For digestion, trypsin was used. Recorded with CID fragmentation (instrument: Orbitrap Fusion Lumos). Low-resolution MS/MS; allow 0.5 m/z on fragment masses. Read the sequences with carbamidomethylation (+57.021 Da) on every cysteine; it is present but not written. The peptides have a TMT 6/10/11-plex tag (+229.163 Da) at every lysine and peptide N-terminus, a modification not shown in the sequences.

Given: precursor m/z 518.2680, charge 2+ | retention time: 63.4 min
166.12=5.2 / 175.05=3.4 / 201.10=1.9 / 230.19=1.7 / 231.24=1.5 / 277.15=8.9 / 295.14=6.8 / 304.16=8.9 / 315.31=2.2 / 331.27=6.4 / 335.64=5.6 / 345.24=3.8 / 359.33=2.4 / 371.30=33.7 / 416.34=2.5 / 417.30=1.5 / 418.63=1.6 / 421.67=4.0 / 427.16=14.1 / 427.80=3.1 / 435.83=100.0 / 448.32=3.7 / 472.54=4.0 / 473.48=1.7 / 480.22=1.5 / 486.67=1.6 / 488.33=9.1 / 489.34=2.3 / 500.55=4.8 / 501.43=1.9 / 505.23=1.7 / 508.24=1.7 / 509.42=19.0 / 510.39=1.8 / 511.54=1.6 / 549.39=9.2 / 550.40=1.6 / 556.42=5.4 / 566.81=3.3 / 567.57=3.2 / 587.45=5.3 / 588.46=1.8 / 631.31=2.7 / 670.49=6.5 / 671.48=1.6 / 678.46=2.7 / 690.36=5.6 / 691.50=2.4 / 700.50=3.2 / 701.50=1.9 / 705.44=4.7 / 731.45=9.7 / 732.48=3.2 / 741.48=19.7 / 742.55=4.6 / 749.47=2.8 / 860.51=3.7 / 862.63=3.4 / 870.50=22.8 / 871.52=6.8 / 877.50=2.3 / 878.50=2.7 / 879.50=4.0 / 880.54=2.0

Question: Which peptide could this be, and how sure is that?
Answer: TPQNAEF [99%]

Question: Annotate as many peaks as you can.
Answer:
166.12: y(1)
277.15: y(2)-H2O
295.14: y(2)
331.27: b(1)
509.42: parent-H2O++
556.42: b(3)
670.49: b(4)
671.48: b(4) isotope
705.44: y(6)
741.48: b(5)
742.55: b(5) isotope
870.50: b(6)
871.52: b(6) isotope

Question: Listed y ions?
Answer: y1, y2 and y6.

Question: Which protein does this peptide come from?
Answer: Asparagine--tRNA ligase (asnS, Q31Q07), residues 456 to 462 (shared; other genes: 1).